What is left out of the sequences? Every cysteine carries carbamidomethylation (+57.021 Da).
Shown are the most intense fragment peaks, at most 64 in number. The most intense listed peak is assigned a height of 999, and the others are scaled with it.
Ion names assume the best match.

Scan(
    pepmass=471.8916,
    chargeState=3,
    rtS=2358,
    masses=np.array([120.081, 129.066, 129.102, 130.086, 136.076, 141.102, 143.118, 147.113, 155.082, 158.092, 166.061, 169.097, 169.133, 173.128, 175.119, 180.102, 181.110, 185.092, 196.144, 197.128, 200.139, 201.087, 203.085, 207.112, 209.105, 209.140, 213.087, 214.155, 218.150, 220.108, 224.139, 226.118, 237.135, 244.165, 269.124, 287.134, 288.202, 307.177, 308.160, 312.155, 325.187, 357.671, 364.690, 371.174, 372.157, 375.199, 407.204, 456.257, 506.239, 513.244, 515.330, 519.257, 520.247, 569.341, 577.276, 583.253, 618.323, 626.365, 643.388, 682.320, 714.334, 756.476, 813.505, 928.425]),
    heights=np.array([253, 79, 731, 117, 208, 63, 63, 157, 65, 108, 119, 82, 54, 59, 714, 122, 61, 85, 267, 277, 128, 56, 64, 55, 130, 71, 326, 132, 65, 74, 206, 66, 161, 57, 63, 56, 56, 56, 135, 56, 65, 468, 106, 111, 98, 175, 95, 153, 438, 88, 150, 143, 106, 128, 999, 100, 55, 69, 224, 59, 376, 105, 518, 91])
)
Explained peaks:
ion	m/z
y1+	175.119
y3+	375.199
y4+	506.239
y5+	577.276
y6+	714.334
y6++	357.671
y7++	407.204
y8+	928.425
y9++	513.244
y1-NH3+	158.092
y2-NH3+	287.134
b2-H2O+	224.139
b3-CH4SO+	325.187
b3-H2O+	371.174
b3-NH3+	372.157
b5-H2O+	583.253
b6-H2O+	682.320
a2+	214.155
int PD-CO	185.092
int AE	201.087
int AM	203.085
int HA	209.105
int VH-CO	209.140
int PD	213.087
int VH	237.135
int PDV	312.155
int PDVHA	520.247
Top candidate: QLM(+15.99)PDVHAMAER [almost certain, 99%]
Modified residues: oxidation on M3
Chemical formula: C58H96N18O19S2
Monoisotopic mass: 1412.6541 Da
Error: -0.8 ppm
Intensity explained: 51%
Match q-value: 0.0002
Source protein: Thioredoxin (trxA, Q73PQ3)
Position in protein: 34-45
Species: Treponema denticola
Precursor neutral mass: 1412.653 Da

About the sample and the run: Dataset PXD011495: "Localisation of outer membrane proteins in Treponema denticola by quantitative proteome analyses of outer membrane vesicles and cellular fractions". Taxonomy: Treponema denticola ATCC 35405. Experimental condition: strain: ATCC 35405. The proteins had been digested by trypsin. MS used: Q Exactive.